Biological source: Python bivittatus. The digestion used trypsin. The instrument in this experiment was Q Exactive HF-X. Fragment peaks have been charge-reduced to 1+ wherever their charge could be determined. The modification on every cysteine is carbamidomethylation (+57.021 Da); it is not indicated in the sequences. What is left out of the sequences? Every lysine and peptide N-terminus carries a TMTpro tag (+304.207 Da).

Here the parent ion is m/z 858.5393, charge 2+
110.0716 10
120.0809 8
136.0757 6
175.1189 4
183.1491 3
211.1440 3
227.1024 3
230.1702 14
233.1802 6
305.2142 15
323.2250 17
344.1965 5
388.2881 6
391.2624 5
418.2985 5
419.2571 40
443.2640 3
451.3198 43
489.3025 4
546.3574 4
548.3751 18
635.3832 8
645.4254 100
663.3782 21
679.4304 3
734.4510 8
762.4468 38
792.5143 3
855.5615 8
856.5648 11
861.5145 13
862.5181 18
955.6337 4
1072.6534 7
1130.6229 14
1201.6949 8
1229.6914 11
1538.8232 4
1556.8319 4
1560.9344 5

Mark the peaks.
120.0809: F immonium; 183.1491: int PL-CO; 211.1440: int PL; 305.2142: intact tag; 344.1965: int PFV; 391.2624: a1; 419.2571: b1; 443.2640: int PFVV; 451.3198: y1; 548.3751: y2; 635.3832: a3; 645.4254: y3; 663.3782: b3; 734.4510: a4; 762.4468: b4; 855.5615: y5; 861.5145: b5

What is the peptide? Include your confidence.
NPFVVPLPPK, 0.99